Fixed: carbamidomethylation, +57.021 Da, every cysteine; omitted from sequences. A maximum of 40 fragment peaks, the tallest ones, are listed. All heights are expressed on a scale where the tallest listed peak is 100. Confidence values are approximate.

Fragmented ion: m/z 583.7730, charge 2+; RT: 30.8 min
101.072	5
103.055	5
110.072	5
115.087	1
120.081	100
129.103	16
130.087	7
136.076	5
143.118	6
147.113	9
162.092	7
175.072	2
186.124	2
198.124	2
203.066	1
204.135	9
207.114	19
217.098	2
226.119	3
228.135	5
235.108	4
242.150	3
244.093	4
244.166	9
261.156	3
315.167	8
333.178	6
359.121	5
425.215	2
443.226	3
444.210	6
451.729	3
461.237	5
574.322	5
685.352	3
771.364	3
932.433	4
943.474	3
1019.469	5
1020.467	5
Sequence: FSDDQLQEGK
Confidence: 0.99
Mods: none
Chemical formula: C49H75N13O20
Monoisotopic mass: 1165.5251 Da
Precursor error: +5.4 ppm
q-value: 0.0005
Order taken from the database: D3-Q5
Fragment annotation:
101.072	5 (imm. Q)
103.055	5 (unknown)
110.072	5 (unknown)
115.087	1 (unknown)
120.081	100 (imm. F)
129.103	16 (y1-H2O)
130.087	7 (y1-NH3)
136.076	5 (unknown)
143.118	6 (unknown)
147.113	9 (y1)
162.092	7 (unknown)
175.072	2 (SD-CO internal)
186.124	2 (y2-H2O)
198.124	2 (unknown)
203.066	1 (SD internal)
204.135	9 (y2)
207.114	19 (a2)
217.098	2 (b2-H2O)
226.119	3 (unknown)
228.135	5 (unknown)
235.108	4 (b2)
242.150	3 (QL internal)
244.093	4 (DQ internal)
244.166	9 (unknown)
261.156	3 (unknown)
315.167	8 (y3-H2O)
333.178	6 (y3)
359.121	5 (DDQ internal)
425.215	2 (unknown)
443.226	3 (y4-H2O)
444.210	6 (y4-NH3)
451.729	3 (unknown)
461.237	5 (y4)
574.322	5 (y5)
685.352	3 (y6-NH3)
771.364	3 (unknown)
932.433	4 (y8)
943.474	3 (unknown)
1019.469	5 (y9)
1020.467	5 (y9 iso1)

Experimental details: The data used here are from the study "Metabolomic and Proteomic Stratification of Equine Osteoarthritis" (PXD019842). In terms of species, the sample is from Equus caballus. The sample: material: synovial fluid; extract: ProteoMiner depleted. Digestion was done with trypsin. Recorded on Q Exactive.